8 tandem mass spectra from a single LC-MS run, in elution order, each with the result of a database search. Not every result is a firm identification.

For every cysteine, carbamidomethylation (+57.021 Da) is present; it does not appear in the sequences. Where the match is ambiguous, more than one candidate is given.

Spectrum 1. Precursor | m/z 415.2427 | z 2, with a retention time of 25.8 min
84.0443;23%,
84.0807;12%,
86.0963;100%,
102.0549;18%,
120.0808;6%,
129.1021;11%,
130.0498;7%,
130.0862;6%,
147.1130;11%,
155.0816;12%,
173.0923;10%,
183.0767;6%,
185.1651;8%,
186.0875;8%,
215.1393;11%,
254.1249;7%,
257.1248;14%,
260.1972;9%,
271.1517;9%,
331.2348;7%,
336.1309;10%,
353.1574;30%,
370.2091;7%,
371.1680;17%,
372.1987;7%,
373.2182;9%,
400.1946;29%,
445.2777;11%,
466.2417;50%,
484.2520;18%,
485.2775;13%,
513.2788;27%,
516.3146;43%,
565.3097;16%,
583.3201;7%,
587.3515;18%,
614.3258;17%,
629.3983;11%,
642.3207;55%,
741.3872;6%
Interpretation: EAIANALK, 0.98
Share of listed intensity explained: 43%
Cleavages seen: 6 of 7
Assignments: 86.0963 [imm. L/I]; 516.3146 [y5]; 84.0443 [imm. E-H2O]; 102.0549 [a1]; 257.1248 [int ANA]; 84.0807 [imm. K-NH3]; 129.1021 [y1-H2O]; 445.2777 [y4]; 147.1130 [y1]; 629.3983 [y6]; 173.0923 [a2]; 260.1972 [y2]; 331.2348 [y3]; 370.2091 [int AIAN]; 130.0862 [y1-NH3]; 183.0767 [b2-H2O]

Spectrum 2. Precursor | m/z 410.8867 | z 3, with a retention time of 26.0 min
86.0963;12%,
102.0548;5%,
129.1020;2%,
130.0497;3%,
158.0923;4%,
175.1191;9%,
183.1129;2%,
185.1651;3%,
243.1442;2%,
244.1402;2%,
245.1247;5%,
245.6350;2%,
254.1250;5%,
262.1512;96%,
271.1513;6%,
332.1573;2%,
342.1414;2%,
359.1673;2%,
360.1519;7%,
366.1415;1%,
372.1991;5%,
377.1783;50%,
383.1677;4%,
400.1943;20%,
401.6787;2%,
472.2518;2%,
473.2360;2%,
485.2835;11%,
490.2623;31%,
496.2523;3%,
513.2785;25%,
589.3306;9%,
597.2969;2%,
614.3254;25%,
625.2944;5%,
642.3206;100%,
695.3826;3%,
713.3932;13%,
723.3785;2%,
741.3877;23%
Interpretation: unknown

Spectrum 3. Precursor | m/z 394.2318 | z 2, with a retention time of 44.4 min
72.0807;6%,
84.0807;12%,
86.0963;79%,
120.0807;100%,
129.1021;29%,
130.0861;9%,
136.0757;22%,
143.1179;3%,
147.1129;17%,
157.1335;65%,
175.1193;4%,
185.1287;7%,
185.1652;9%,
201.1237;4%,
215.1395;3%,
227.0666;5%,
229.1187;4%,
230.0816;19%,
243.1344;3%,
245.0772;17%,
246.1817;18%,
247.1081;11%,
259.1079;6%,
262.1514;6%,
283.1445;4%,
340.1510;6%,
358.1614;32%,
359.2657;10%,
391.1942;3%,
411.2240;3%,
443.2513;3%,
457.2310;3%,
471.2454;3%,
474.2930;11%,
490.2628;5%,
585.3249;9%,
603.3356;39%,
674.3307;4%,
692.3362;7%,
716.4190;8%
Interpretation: ALEDLVK, 0.50 or AIEDIVK, 0.50
Leucine and isoleucine cannot be told apart here.
Assignments for the leading candidate: 86.0963 [imm. L/I]; 157.1335 [a2]; 603.3356 [y5]; 358.1614 [int LED]; 129.1021 [y1-H2O]; 246.1817 [y2]; 245.0772 [int ED]; 147.1129 [y1]; 84.0807 [imm. K-NH3]; 474.2930 [y4]; 359.2657 [y3]; 585.3249 [y5-H2O]; 130.0861 [y1-NH3]; 716.4190 [y6]; 185.1287 [b2]; 340.1510 [int LED-H2O]; 72.0807 [imm. V]; 227.0666 [int ED-H2O]; 201.1237 [int DL-CO]; 229.1187 [int DL]; 215.1395 [int LE-CO]; 457.2310 [int EDLV]; 471.2454 [int LEDL]; 243.1344 [int LE]

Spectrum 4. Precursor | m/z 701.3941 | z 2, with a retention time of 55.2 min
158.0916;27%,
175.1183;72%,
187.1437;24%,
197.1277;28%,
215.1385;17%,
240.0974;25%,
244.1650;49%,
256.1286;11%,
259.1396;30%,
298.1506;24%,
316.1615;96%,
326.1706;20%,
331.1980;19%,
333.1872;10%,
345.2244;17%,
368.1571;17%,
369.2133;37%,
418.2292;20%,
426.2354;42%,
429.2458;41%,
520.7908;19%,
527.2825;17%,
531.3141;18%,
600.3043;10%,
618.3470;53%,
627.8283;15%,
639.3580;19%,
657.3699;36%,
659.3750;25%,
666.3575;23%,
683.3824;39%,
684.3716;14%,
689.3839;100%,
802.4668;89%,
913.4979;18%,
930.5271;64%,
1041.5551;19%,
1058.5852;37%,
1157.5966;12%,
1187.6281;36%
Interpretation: unassigned

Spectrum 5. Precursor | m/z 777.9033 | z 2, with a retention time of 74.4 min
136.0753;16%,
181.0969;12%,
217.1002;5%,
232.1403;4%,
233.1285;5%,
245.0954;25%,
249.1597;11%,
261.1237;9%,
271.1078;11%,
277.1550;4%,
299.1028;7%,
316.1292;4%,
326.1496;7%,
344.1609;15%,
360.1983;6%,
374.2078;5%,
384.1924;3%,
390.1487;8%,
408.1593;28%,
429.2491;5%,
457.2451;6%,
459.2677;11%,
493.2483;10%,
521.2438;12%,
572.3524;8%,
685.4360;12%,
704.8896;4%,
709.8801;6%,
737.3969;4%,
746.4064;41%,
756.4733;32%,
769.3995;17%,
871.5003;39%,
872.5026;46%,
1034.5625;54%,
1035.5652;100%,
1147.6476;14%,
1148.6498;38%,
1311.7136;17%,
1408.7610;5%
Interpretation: none found

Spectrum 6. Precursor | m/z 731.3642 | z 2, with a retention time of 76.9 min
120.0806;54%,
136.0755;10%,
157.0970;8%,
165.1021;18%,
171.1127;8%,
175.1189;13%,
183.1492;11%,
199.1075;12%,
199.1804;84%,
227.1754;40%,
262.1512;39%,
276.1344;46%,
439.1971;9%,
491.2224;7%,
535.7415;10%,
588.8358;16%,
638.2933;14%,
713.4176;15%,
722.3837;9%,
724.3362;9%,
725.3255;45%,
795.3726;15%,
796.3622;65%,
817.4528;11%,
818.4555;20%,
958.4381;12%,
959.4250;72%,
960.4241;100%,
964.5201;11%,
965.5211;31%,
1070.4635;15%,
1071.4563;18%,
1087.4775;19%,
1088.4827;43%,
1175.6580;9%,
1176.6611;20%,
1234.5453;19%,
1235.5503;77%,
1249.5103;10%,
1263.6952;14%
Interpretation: no confident match

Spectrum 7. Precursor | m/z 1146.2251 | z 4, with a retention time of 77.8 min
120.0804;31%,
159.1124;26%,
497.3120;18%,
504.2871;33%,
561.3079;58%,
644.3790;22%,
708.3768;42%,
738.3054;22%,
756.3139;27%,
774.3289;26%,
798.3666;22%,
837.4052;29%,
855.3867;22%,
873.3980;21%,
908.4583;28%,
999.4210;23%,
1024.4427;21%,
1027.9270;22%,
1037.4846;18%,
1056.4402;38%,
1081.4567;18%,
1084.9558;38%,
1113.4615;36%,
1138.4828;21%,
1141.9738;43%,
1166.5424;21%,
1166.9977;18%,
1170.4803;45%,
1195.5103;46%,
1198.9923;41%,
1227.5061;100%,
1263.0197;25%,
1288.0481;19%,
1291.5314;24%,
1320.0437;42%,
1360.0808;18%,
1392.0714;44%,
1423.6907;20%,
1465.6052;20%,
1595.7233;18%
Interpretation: unassigned

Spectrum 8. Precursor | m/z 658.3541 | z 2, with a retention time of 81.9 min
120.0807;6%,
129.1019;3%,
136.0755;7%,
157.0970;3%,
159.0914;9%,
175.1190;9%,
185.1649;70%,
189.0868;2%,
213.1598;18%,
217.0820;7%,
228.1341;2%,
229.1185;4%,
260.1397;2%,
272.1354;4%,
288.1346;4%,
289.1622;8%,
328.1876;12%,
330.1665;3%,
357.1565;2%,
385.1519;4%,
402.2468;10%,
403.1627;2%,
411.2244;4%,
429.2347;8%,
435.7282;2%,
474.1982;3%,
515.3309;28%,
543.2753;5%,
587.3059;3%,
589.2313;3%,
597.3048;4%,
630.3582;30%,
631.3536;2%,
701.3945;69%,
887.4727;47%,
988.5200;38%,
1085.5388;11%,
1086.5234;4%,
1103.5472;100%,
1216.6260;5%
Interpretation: no confident match

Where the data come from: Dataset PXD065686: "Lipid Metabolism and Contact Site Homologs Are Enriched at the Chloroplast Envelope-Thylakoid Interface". The sample material stems from Lathyrus oleraceus. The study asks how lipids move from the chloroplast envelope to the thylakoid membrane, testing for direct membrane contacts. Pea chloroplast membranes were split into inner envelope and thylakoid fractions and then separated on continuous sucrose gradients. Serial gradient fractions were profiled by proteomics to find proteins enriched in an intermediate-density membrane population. The sample: material: chloroplast membrane fraction; extract: sucrose gradient membrane fraction, in-gel tryptic digest. enzyme=trypsin. Acquired on Orbitrap Eclipse.